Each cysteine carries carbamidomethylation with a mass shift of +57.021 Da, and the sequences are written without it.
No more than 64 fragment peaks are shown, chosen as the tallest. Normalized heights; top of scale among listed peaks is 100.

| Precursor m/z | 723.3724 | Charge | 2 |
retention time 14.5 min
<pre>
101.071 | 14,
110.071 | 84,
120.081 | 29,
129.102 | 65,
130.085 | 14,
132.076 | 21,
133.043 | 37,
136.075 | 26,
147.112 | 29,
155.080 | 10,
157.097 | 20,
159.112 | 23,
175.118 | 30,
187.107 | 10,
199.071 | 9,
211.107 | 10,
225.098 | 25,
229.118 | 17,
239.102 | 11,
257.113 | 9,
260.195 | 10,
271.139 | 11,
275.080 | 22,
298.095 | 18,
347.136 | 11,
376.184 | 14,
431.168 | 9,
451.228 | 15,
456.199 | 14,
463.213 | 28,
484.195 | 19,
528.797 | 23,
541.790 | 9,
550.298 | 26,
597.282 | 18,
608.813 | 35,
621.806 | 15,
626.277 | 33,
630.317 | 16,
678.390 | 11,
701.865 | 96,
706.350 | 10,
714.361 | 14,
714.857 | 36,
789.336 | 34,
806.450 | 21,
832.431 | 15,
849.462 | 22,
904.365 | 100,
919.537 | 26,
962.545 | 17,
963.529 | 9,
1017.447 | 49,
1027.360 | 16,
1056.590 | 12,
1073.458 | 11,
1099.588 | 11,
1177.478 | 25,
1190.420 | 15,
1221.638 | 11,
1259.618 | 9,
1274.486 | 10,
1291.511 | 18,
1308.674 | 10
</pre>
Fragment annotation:
| m/z | ion |
|---|---|
| 147.11 | y1+ +K |
| 260.20 | y2+ +L |
| 1221.64 | y10+ |
| 1308.67 | y11+ +S |
| 225.10 | b2+ +HS |
| 1073.46 | b9+ |
| 129.10 | y1-H2O+ |
| 130.09 | y1-NH3+ |
| 714.36 | prec-H2O++ |
| 714.86 | prec-NH3++ |
| 101.07 | immonium Q |
| 110.07 | immonium H |
| 120.08 | immonium F |
Peptide call: HSSQEQTFQLLK (prob. 0.90)
Modified residues: none
Elemental formula: C63H100N18O21
Calculated monoisotopic mass: 1444.7310 Da
Matched intensity: 24%
Bond coverage: 5 of 11
Neutral mass: 1444.730 Da
Order not fixed by the main ion series: S3-Q9

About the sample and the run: Taxon: Canis lupus lupus. The sample: material: periodontal ligament stem cells. Proteolysis: trypsin. Data were collected on Q Exactive.